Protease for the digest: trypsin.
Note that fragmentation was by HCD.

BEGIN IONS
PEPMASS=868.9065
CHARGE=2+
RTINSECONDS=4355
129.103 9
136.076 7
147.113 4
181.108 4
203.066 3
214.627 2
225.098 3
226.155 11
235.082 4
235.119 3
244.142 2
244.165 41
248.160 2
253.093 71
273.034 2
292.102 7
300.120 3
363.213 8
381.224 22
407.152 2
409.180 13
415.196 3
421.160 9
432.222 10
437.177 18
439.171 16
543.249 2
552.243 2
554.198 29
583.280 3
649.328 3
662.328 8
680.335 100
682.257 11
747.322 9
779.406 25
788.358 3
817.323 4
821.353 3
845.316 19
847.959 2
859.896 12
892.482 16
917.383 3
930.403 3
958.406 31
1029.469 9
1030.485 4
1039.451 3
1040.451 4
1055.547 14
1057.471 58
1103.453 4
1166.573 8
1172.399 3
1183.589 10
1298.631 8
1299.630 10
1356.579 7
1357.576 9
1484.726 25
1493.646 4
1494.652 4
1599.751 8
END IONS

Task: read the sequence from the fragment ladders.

Converting the precursor at m/z 868.9065 (2+) to neutral mass gives 1735.798 Da.

y ions read from the C-terminal end; the starting point is water plus a proton (19.018):
y1 147.113: +128.095 = K
y2 244.165: +97.052 = P
y3 381.224: +137.059 = H
y5 583.280: +202.056 = a mass that would fit D + S
y6 680.335: +97.055 = P
y7 779.406: +99.071 = V
y8 892.482: +113.076 = L/I
y9 1055.547: +163.065 = Y
y10 1183.589: +128.042 = Q
y11 1298.631: +115.042 = D
y12 1484.726: +186.095 = W
y13 1599.751: +115.025 = D
From the last y ion to the intact peptide (MH+): 137.05 = H

b-ion series, N-terminus onward, starting at 1.007 (a proton):
b2 253.093: +252.086 = a mass that would fit D + H
b3 439.171: +186.078 = W
b4 554.198: +115.027 = D
b5 682.257: +128.059 = Q
b6 845.316: +163.059 = Y
b7 958.406: +113.090 = L/I
b8 1057.471: +99.065 = V
b 1356.579: +299.108 = residues left unassigned
b 1493.646: +137.067 = H
Last b ion to whole peptide (MH+, less water): 225.15 = a mass that would fit K + P

Combined: HDWDQYLVP[202.056 Da]HPK. These steps give only the mass of each gap. L is written for L/I.

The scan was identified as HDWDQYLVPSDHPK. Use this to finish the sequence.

202.056: SD, 202.059 by calculation
Its calculated mass is 1735.795 Da, and the precursor gives 1735.798.

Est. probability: 0.99
Identified fragments: 129.103 = y1-H2O, 136.076 = immonium Y, 147.113 = y1, 203.066 = internal SD, 225.098 = a2, 226.155 = y2-H2O, 235.082 = b2-H2O, 235.119 = internal HP, 244.165 = y2, 253.093 = b2, 300.120 = internal PSD, 363.213 = y3-H2O, 381.224 = y3, 407.152 = internal DQY, 421.160 = b3-H2O, 437.177 = internal PSDH, 439.171 = b3, 554.198 = b4, 583.280 = y5, 662.328 = y6-H2O, 680.335 = y6, 682.257 = b5, 747.322 = b12++, 779.406 = y7, 817.323 = a6, 845.316 = b6, 859.896 = prec-H2O++, 892.482 = y8, 930.403 = a7, 958.406 = b7, 1039.451 = b8-H2O, 1040.451 = b8-NH3, 1055.547 = y9, 1057.471 = b8, 1166.573 = y10-NH3, 1183.589 = y10, 1298.631 = y11, 1299.630 = y11 iso1, 1356.579 = b11, 1357.576 = b11 iso1, 1484.726 = y12, 1493.646 = b12, 1494.652 = b12 iso1, 1599.751 = y13